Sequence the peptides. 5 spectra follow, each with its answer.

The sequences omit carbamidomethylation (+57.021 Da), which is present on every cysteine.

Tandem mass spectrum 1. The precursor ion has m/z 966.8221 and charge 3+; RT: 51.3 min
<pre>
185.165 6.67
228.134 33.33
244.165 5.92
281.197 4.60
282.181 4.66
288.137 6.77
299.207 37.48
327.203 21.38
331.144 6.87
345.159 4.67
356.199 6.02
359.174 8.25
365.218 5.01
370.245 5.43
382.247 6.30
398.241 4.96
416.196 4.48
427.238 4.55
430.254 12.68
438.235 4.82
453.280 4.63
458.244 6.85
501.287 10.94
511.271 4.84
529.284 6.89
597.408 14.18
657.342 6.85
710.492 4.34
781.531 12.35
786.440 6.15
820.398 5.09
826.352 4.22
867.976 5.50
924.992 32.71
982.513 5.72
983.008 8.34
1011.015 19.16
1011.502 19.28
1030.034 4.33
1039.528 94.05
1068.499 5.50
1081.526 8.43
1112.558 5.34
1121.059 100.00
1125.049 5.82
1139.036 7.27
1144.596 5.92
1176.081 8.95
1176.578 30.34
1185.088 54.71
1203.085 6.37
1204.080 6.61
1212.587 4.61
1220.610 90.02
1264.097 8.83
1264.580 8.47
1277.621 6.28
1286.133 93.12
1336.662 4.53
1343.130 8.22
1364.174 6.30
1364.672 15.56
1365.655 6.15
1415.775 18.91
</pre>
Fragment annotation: 597.408 is y5, 299.207 is y5^2+, 710.492 is y6 +L, 781.531 is y7 +A, 1415.775 is y12, 786.440 is y13^2+ +R, 867.976 is y14^2+ +Y, 924.992 is y15^2+ +N, 982.513 is y16^2+ +D, 1011.015 is y17^2+ +G, 1039.528 is y18^2+ +G, 1121.059 is y19^2+ +Y, 1185.088 is y20^2+ +Q, 1220.610 is y21^2+ +A, 1286.133 is y22^2+ +M, 1364.174 is y24^2+ +GV, 228.134 is b3 +GLG, 327.203 is b4 +V, 458.244 is b5 +M, 529.284 is b6 +A, 657.342 is b7 +Q, 820.398 is b8 +Y, 370.245 is y3-NH3, 1176.081 is y20-H2O^2+, 1176.578 is y20-NH3^2+, 1277.621 is y22-NH3^2+, 511.271 is b6-H2O, 501.287 is a6, 282.181 is int(ALP), 288.137 is int(GVM), 331.144 is int(MAQ), 359.174 is int(GVMA), 983.008 is y16^2+ isotope, 1364.672 is y24^2+ isotope
Peptide candidates:
1) GLGVMAQYGGDNYRPFCTEALPLLVR isolated at M+1, 90%
Molecular formula: C129H201N35O37S2; Theoretical neutral mass: 2896.4364 Da; Bond coverage: 16 of 25; Protein match: Importin-5 (IPO5, O00410); Protein positions: 928-953

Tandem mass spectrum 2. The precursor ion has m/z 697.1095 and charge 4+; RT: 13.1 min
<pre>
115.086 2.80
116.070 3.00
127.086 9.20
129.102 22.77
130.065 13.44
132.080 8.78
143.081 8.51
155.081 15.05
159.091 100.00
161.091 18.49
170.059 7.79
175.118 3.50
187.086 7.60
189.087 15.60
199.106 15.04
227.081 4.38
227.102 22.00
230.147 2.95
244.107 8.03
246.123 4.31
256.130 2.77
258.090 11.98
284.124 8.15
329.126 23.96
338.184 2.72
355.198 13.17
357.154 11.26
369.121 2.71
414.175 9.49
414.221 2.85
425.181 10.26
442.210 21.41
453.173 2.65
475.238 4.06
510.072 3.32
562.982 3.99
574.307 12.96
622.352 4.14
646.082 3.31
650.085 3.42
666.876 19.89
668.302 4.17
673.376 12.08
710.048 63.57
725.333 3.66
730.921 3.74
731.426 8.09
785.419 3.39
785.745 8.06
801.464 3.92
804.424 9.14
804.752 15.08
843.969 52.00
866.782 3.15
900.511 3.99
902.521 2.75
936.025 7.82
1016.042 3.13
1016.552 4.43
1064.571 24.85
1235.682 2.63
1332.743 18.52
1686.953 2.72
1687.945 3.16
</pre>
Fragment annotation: 175.118 is y1 +R, 338.184 is y2 +Y, 475.238 is y3 +H, 574.307 is y4 +V, 673.376 is y5 +V, 801.464 is y6 +K, 902.521 is y7 +T, 1235.682 is y10 +AVY, 1332.743 is y11 +P, 666.876 is y11^2+, 730.921 is y12^2+ +K, 1686.953 is y14 +PE, 843.969 is y14^2+, 562.982 is y14^3+, 900.511 is y15^2+ +L, 936.025 is y16^2+ +A, 1016.042 is y17^2+ +C, 1064.571 is y18^2+ +P, 710.048 is y18^3+, 785.419 is y20^3+ +PE, 804.424 is y21^3+ +G, 650.085 is y22^4+ +W, 189.087 is b2 +TS, 357.154 is b3-H2O, 414.175 is b4-H2O, 161.091 is a2, 127.086 is int(GP-CO), 155.081 is int(GP), 199.106 is int(PE-CO), 227.102 is int(PE), 244.107 is int(WG), 258.090 is int(PC), 284.124 is int(GPE), 329.126 is int(PCA), 355.198 is int(PEK), 442.210 is int(PCAL), 622.352 is int(PEKPAV), 668.302 is int(PEPCAL), 159.091 is W immonium, 804.752 is y21^3+ isotope, 1016.552 is y17^2+ isotope, 1687.945 is y14 isotope
Peptide candidates:
1) TSWGPEPCALPEKPAVYTKVVHYR, 99%
Molecular formula: C128H193N33O35S; Theoretical neutral mass: 2784.4058 Da; Bond coverage: 18 of 23; Protein match: Kallikrein-2 (KLK2, P20151); Protein positions: 227-250

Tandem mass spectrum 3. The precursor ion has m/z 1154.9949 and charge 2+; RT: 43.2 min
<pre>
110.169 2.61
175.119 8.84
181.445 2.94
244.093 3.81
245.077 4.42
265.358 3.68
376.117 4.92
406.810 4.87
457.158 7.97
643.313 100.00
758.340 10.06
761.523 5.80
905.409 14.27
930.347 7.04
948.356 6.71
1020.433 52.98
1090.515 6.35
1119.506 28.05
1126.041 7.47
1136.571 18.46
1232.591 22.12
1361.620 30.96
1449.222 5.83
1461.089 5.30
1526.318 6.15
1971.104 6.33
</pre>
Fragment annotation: 175.119 is y1 +R, 643.313 is y5, 758.340 is y6 +D, 905.409 is y7 +F, 1020.433 is y8 +D, 1119.506 is y9 +V, 1232.591 is y10 +L, 1361.620 is y11 +E, 948.356 is b8, 457.158 is b4-H2O, 930.347 is b8-H2O, 244.093 is int(DQ), 245.077 is int(DE), 376.117 is int(DEM)
Peptide candidates:
1) ETDEMDQVELVDFDPNQER, 90%
Molecular formula: C95H145N25O40S; Theoretical neutral mass: 2307.9801 Da; Bond coverage: 8 of 18; Protein match: DnaJ homolog subfamily A member 1 (DNAJA1, P31689); Protein positions: 354-372

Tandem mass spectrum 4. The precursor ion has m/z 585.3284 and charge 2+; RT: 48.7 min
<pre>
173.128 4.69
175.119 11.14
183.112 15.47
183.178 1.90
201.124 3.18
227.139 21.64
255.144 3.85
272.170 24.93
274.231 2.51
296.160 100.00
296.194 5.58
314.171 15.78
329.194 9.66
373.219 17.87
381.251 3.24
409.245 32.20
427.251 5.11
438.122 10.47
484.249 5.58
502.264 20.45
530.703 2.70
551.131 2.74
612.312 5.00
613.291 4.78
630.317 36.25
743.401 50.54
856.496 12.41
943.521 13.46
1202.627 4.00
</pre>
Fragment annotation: 175.119 is y1 +R, 272.170 is y2 +P, 373.219 is y3 +T, 502.264 is y4 +E, 630.317 is y5 +Q, 743.401 is y6 +L, 856.496 is y7 +L, 943.521 is y8 +S, 227.139 is b2 +[Acetyl]-AL, 314.171 is b3 +S, 427.251 is b4 +L, 255.144 is y2-NH3, 484.249 is y4-H2O, 612.312 is y5-H2O, 613.291 is y5-NH3, 296.160 is b3-H2O, 409.245 is b4-H2O, 173.128 is int(LS-CO), 183.112 is int(LS-H2O), 201.124 is int(LS)
Peptide candidates:
1) [Acetyl]-ALSLLQETPR, 99%
Molecular formula: C51H88N14O17; Theoretical neutral mass: 1168.6452 Da; Bond coverage: 8 of 9; Protein match: E3 ubiquitin-protein ligase RNF31 (RNF31, Q96EP0); Protein positions: 662-671

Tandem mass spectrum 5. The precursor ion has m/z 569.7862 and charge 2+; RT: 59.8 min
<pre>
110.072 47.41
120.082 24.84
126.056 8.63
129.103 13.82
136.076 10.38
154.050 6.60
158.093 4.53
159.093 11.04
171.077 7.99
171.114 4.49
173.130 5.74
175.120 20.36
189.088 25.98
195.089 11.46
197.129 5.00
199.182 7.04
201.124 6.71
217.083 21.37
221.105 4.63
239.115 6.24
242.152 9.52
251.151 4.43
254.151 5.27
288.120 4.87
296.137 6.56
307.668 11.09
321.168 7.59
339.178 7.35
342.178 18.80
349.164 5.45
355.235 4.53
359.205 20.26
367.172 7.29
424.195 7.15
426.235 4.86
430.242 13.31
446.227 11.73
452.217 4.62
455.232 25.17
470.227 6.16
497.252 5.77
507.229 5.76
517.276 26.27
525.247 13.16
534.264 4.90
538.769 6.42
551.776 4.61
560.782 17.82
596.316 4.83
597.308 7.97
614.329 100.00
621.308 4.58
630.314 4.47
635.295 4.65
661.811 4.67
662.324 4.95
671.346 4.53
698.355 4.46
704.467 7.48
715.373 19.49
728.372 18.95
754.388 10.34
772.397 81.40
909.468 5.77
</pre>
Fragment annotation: 175.120 is y1 +R, 359.205 is y3 +PS, 430.242 is y4 +A, 517.276 is y5 +S, 614.329 is y6 +P, 307.668 is y6^2+, 715.373 is y7 +T, 772.397 is y8 +G, 455.232 is y9^2+ +H, 534.264 is y11^2+ +GT, 367.172 is b4, 424.195 is b5 +G, 525.247 is b6 +T, 158.093 is y1-NH3, 342.178 is y3-NH3, 596.316 is y6-H2O, 597.308 is y6-NH3, 698.355 is y7-NH3, 754.388 is y8-H2O, 446.227 is y9-H2O^2+, 349.164 is b4-H2O, 507.229 is b6-H2O, 339.178 is a4, 497.252 is a6, 560.782 is p-H2O^2+, 195.089 is int(HG), 221.105 is int(TH-H2O), 239.115 is int(TH), 296.137 is int(GTH), 110.072 is H immonium
Peptide candidates:
1) AGTHGTPSAPSR, 99%
Molecular formula: C46H75N17O17; Theoretical neutral mass: 1137.5527 Da; Bond coverage: 9 of 11; Protein match: Pleckstrin homology domain-containing family G member 5 (PLEKHG5, O94827); Protein positions: 889-900

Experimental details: The sample was prepared from Homo sapiens. Peptide fragmentation: HCD.